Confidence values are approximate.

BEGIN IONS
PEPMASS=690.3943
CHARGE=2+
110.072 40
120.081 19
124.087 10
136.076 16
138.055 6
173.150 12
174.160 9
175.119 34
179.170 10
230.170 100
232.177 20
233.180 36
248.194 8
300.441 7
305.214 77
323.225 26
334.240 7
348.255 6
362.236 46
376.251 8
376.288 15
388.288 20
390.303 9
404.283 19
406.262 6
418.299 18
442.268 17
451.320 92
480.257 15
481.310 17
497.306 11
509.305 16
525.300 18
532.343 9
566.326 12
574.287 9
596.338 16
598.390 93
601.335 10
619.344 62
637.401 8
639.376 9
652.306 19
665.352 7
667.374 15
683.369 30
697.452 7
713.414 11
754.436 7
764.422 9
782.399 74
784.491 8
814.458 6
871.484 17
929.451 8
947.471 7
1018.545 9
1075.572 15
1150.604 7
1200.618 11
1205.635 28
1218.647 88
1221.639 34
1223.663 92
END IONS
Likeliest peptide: [+304.2071]-GFGTDFK[+304.2071] (prob. 0.99)
Modifications: a TMTpro tag on the N-terminus and a TMTpro tag on K7; Share of listed intensity explained: 35%; Backbone bonds with an ion: 6 of 6; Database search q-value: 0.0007; Measured neutral mass: 1378.774 Da
Identified fragments:
598.390 y2
451.320 y1
305.214 cleaved tag
782.399 b5
362.236 b1
120.081 Imm-F
871.484 y5
481.310 a2
509.305 b2
667.374 b4
566.326 b3
713.414 y3
639.376 a4
1018.545 y6
334.240 a1
814.458 y4

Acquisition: Sample: Homo sapiens. Peptides were produced with trypsin as the protease. Instrument used: Q Exactive HF-X. Fragments with a clear isotope pattern were recalculated as singly charged ions.